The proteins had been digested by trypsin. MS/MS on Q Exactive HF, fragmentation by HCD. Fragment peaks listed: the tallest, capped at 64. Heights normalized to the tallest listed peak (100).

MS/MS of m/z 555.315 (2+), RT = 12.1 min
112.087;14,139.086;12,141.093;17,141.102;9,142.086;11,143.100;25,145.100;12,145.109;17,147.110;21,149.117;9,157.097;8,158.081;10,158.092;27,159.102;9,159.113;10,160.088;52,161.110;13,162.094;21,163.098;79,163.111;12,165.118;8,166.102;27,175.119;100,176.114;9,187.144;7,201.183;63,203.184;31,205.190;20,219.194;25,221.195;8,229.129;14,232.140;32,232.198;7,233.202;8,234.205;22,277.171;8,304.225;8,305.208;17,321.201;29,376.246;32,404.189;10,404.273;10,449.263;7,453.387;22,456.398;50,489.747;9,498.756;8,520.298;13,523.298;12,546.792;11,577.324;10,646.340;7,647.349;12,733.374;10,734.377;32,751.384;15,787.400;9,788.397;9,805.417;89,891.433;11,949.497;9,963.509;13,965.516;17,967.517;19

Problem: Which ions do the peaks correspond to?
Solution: 175.119 -> y1 +R, 647.349 -> y7, 734.377 -> y8 +S, 376.246 -> b1 +[+304.2054]-A, 520.298 -> b3 +SG, 577.324 -> b4 +G, 751.384 -> b6 +SS, 158.092 -> y1-17, 229.129 -> y2-17, 646.340 -> b5-18, 733.374 -> b6-18, 546.792 -> parent-17^2, 112.087 -> imm. R-17

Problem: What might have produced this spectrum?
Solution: [+304.2054]-ASGGSSLAR
P(correct): 0.99

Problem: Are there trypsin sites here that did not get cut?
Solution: Missed sites: 0.